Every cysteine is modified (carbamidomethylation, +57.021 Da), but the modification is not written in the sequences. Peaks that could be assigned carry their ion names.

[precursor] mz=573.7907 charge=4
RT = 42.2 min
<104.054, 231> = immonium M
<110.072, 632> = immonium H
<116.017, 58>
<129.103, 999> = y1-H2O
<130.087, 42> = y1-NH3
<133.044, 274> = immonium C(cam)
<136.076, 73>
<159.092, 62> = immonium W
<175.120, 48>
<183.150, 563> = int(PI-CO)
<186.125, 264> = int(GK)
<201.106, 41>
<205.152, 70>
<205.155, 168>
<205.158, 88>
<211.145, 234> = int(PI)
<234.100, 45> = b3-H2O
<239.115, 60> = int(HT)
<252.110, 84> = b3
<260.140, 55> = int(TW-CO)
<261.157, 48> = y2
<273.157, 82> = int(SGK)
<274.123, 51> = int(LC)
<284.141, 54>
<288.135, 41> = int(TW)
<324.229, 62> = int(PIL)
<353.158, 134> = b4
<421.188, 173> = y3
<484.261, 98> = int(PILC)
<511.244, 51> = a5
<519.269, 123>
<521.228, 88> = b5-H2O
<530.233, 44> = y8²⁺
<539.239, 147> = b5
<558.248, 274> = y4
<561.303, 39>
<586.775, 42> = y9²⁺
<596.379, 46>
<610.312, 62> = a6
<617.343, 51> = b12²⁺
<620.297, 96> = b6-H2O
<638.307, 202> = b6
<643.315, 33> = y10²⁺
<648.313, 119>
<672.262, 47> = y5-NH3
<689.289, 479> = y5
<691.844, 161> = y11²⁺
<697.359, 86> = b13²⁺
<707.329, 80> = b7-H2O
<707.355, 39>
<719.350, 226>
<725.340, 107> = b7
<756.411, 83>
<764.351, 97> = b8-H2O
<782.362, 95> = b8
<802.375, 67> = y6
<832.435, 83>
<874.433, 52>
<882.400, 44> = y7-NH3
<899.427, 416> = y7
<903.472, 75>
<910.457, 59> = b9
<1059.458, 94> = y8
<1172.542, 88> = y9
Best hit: GGHTWVSGKPILCPIMHCNK
ID confidence: very high
Not ruled out: none
Elemental formula: C100H158N30O26S3 | Theoretical neutral mass: 2291.1126 Da | Precursor mass error: +9.2 ppm | Protein: E3 SUMO-protein ligase ZNF451 (ZNF451, Q9Y4E5) | Protein's organism: Homo sapiens | Stretches of unproven order: G1-H3, N19-K20

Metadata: Organism(s): Homo sapiens. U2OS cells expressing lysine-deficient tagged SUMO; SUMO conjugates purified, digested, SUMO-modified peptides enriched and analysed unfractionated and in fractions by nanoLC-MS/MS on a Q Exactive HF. Conditions of this sample: strain: U2OS; material: cells; method: Q Exactive HF; fraction: F4. Cleaved with trypsin. MS2 fragmentation method: HCD.